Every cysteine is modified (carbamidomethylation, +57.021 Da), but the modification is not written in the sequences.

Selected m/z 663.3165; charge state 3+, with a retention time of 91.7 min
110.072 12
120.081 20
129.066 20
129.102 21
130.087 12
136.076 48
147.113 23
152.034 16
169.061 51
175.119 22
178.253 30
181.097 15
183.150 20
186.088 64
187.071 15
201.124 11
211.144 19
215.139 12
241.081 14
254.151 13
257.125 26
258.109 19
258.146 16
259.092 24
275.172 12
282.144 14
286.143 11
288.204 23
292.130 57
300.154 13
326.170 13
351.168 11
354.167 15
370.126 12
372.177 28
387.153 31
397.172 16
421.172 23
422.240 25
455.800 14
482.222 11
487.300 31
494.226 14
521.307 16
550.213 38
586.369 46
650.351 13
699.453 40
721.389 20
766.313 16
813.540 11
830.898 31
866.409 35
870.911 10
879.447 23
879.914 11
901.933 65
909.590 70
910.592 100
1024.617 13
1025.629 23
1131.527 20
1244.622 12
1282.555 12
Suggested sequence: GQAAGDLMITESAAEVFQK plus a sodium ion in place of a proton (+21.982 Da), site not determined (prob. 0.90)
Organism: Moorella thermoacetica
Assigned peaks:
- Imm-F, 120.081
- y1-H2O, 129.102
- y1-NH3, 130.087
- y1, 147.113
- b2-NH3, 169.061
- b2, 186.088
- b3, 257.125
- y2-NH3, 258.146
- y2, 275.172
- internal AEV-H2O, 282.144
- internal AEV, 300.154
- y3, 422.240
- y4, 521.307
- y5, 650.351
- y6, 721.389
- y15^2, 830.898
- y16^2, 866.409
- y8, 879.447
- y17^2, 901.933
- y10, 1131.527
- y11, 1244.622

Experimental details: The sample under study is from Moorella thermoacetica ATCC 39073. Sample conditions: strain: ATCC 39073. Enzyme: trypsin. Which instrument and fragmentation? Orbitrap Fusion Lumos and HCD.